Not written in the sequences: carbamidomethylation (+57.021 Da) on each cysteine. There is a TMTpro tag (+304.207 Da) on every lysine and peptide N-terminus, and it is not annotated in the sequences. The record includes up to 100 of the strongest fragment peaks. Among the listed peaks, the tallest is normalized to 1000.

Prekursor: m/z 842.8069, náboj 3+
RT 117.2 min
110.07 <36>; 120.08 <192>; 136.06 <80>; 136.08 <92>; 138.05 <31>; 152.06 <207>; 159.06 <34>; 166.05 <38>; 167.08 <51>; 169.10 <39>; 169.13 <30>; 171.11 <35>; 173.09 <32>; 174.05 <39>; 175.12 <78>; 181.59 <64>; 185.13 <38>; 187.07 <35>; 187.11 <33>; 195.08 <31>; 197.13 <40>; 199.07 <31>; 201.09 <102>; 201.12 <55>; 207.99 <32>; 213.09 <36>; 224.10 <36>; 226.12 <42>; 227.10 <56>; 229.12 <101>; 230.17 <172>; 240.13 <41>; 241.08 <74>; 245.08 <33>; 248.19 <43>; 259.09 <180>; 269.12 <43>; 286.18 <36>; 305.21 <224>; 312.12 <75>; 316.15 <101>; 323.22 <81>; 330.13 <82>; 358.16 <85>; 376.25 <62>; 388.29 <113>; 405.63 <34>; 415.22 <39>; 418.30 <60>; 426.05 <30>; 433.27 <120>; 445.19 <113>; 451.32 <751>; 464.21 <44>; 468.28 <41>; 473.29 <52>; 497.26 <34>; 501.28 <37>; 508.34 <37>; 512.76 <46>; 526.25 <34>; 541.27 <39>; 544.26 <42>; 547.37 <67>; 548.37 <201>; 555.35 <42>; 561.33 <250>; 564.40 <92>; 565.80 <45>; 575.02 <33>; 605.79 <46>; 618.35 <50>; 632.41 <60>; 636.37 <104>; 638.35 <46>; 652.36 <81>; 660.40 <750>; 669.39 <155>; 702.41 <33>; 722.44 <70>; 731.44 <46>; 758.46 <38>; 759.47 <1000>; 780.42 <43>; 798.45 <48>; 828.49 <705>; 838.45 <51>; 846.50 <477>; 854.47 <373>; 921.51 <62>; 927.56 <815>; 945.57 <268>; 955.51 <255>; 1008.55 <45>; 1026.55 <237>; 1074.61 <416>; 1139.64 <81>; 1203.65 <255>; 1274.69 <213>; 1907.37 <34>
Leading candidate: QQVVSVEEALLATGQW[Dioxidation]K
Certainty: 0.90
Modified residues: dioxidation on W16 | Formula: C100[13C]14H186N24[15N]4O35 | Monoisotopic mass: 2525.3986 Da | Precursor error: +0.1 ppm | Intensity explained: 71% | Bonds covered: 15 of 16 | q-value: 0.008 | Source protein: Thrombospondin-1 (Thbs1, P35441) | Residues: 138-154 | Organism: Mus musculus | Neutral mass: 2525.399 Da | Stretches of unproven order: G14-Q15
Fragment annotation: b4 = 759.47; b6-H2O = 927.56; y1 = 451.32; b3 = 660.40; b5-H2O = 828.49; b5 = 846.50; b7 = 1074.61; y4 = 854.47; b6 = 945.57; y5 = 955.51; b8 = 1203.65; b2 = 561.33; y6 = 1026.55; tag ion = 305.21; b9 = 1274.69; int. EE = 259.09; y2 = 669.39; b1 = 433.27; int. SVEE = 445.19; int. EA = 201.09; int. SVE = 316.15; int. VE = 229.12; int. VEE = 358.16; int. EEA = 330.13; y2-NH3 = 652.36; y7 = 1139.64; int. EEA-H2O = 312.12; int. EE-H2O = 241.08; a3 = 632.41; int. VE-CO = 201.12; y8-NH3^2 = 618.35; y6-H2O = 1008.55; y3-NH3 = 780.42; int. VSVE = 415.22; int. VS-H2O = 169.10; int. AL = 185.13; int. VVS = 286.18; int. VS = 187.11; int. AT = 173.09

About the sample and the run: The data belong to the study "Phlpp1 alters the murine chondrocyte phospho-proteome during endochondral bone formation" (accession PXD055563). Sample source (organism): Mus musculus. Conditions of this sample: material: chondrocytes; extract: phosphopeptide enriched (Fe-NTA); fraction: 08. The sample was digested using trypsin. What were the spectra measured on? Orbitrap Fusion Lumos.